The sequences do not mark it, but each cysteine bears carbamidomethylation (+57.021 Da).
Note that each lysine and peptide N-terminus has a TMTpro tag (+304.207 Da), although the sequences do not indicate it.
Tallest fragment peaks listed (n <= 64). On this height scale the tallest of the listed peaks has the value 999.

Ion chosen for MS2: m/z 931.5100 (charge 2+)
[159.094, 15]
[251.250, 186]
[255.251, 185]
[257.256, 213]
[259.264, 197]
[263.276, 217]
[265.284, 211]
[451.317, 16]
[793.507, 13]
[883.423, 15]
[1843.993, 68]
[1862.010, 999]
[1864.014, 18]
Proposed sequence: TMMNTWTLQK
Confidence in the match: probable
Alternatives: none
Modifications: only the fixed ones
Precursor error: -1.7 ppm
Matched intensity: 45%
Bond coverage: 3 of 9
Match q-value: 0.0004
Organism: Cricetulus griseus
Observed mass: 1861.005 Da
Residues whose order the peaks leave open: T1-T5, T7-Q9
Identified fragments:
  159.094 imm W
  451.317 y(1)
  793.507 y(4)
  883.423 b(5)
  1862.010 p

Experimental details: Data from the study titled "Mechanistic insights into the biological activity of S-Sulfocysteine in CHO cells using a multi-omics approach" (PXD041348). Source species: Cricetulus griseus. Protein digestion was performed with trypsin. Acquired on timsTOF Pro.